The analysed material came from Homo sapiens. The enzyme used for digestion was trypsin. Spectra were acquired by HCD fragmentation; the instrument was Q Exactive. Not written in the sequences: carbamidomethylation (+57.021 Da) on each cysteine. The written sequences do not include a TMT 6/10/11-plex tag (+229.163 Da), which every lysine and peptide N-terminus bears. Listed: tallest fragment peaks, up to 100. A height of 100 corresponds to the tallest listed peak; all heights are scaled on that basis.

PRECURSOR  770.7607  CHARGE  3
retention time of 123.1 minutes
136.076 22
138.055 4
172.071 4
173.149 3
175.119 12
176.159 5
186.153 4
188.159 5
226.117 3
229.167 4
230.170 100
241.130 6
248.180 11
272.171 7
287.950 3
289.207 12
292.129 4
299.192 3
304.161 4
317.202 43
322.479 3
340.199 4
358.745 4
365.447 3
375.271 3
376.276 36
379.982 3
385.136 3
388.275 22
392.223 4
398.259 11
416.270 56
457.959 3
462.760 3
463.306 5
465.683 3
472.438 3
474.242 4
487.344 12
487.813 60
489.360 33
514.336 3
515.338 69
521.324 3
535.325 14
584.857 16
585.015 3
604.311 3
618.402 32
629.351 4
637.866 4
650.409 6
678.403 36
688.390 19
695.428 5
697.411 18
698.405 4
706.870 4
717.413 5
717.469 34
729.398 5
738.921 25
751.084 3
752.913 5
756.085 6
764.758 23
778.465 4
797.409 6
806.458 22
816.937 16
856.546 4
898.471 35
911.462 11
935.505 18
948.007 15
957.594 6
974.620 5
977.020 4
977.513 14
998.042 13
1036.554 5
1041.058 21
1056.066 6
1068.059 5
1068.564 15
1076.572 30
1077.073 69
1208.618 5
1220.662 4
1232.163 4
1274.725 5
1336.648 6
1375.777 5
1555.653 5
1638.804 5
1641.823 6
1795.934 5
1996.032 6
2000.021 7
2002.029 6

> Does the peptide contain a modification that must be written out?
The answer is no.

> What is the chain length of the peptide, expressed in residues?
A total of 16 residues.

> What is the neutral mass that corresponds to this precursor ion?
Take the m/z, subtract 1.00728, multiply what remains by 3, and you get 2309.260 Da.

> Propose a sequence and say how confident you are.
1. SVVYQETNGETRVEIK 99%

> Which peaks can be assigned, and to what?
136.076: Y immonium, 172.071: NG internal, 230.170: intact tag, 289.207: a1, 292.129: YQ internal, 317.202: b1, 376.276: y1, 388.275: a2, 398.259: b2-18, 416.270: b2, 487.344: a3, 487.813: y6(2+), 489.360: y2, 515.338: b3, 618.402: y3, 629.351: y9-17(2+), 637.866: y9(2+), 650.409: a4, 678.403: b4, 688.390: y10(2+), 717.469: y4, 752.913: y11(2+), 764.758: precursor-18(3+), 778.465: a5, 797.409: b12(2+), 806.458: b5, 816.937: y12(2+), 856.546: y5-17, 898.471: y13(2+), 911.462: b14(2+), 935.505: b6, 948.007: y14(2+), 957.594: y6-17, 974.620: y6, 1036.554: b7, 1274.725: y9, 1336.648: b10, 1375.777: y10, 1795.934: y13